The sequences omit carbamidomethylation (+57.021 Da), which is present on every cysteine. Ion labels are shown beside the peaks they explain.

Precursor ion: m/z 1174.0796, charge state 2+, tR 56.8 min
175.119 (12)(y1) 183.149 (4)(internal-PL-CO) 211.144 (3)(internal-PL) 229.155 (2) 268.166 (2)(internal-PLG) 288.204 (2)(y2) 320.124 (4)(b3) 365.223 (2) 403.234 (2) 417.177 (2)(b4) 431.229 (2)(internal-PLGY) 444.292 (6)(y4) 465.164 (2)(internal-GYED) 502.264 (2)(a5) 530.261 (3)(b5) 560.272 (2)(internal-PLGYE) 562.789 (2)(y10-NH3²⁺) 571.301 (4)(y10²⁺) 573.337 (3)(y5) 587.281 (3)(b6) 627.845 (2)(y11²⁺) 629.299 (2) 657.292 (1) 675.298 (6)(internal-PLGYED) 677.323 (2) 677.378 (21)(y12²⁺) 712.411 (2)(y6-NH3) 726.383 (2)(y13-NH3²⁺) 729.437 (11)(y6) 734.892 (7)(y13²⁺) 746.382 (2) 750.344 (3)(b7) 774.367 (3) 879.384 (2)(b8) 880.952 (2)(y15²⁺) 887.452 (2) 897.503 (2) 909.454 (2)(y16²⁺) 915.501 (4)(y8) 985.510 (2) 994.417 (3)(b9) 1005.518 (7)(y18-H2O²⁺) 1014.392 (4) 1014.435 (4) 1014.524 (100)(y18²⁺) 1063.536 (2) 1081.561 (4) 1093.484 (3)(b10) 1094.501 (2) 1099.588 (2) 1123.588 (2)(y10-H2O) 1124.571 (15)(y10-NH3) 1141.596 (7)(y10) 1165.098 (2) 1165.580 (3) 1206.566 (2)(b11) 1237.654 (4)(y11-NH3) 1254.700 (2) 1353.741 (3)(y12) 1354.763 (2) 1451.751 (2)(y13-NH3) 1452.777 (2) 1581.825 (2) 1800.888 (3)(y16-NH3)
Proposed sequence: FGDPLGYEDVIPEADREGVIR (99%)
Mods: none
Molecular formula: C104H159N27O35
Theoretical neutral mass: 2346.1492 Da
Share of listed intensity explained: 85%
Cleavages seen: 15 of 20
Protein: Integrin alpha-M (ITGAM, P11215)
Location: 262-282

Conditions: Sample: Homo sapiens. Sample details: clinical group: histologically normal; time: adult; material: monocytes; extract: basic reversed-phase peptide fractionation; method: basic reversed-phase fractionation, LTQ Orbitrap Elite; fraction: 02. Proteins were digested with trypsin. Ions fragmented via HCD.